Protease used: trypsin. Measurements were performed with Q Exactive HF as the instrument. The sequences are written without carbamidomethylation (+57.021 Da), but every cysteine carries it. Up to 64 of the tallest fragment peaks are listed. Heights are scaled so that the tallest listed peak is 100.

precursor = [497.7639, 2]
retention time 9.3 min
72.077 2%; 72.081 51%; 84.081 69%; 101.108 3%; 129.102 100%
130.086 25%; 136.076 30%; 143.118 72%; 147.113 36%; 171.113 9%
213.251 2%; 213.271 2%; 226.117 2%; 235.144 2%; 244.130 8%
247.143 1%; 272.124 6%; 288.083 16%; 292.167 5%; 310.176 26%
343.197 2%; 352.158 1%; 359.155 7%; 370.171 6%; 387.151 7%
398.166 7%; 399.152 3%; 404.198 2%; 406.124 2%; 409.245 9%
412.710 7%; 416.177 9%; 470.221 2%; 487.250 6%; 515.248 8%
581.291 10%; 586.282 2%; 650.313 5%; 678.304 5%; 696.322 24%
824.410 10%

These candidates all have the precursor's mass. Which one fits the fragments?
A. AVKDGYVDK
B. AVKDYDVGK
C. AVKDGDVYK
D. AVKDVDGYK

Answer: C

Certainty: very strong, 99%
Assigned peaks:
ion	m/z
V immonium	72.081
K-NH3 immonium	84.081
K immonium	101.108
y1-H2O	129.102
y1-NH3	130.086
Y immonium	136.076
a2	143.118
y1	147.113
b2	171.113
int KD	244.130
int GDV	272.124
int DGD	288.083
y2-H2O	292.167
y2	310.176
int VKD	343.197
int DGDV	387.151
y7-NH3 2+	404.198
y3	409.245
y7 2+	412.710
int KDGD	416.177
y5	581.291
b6	586.282
y6-H2O	678.304
y6	696.322
y7	824.410